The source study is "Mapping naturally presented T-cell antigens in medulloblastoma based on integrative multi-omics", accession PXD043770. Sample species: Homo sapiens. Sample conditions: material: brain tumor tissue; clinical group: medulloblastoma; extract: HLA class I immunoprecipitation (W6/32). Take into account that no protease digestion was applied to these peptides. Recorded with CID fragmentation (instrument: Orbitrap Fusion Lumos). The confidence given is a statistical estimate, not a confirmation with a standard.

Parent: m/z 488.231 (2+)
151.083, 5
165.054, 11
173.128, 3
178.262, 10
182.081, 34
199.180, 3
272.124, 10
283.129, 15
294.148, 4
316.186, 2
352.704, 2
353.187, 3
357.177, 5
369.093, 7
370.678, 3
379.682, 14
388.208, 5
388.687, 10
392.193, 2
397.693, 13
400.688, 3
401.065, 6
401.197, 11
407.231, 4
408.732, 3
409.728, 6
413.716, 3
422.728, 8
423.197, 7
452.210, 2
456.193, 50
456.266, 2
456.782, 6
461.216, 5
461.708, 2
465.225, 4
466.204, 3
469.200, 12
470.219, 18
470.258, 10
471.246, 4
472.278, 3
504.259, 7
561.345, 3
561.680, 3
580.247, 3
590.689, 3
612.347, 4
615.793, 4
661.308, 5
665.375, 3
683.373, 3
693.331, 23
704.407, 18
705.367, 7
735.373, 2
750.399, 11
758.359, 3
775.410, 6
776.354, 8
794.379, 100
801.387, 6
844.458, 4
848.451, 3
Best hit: SSGPHNLTY [99%]
Share of listed intensity explained: 39%; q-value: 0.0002; Source protein: BTB/POZ domain-containing protein KCTD20 (KCTD20, Q7Z5Y7); Residues: 38-46; Observed mass: 974.447 Da; Order taken from the database: G3-H5
Ions assigned: 182.081 [y1] | 283.129 [y2] | 388.687 [b8-H2O++] | 392.193 [y7-H2O++] | 397.693 [b8++] | 401.197 [y7++] | 466.204 [b5] | 580.247 [b6] | 693.331 [b7] | 794.379 [b8] | 801.387 [y7]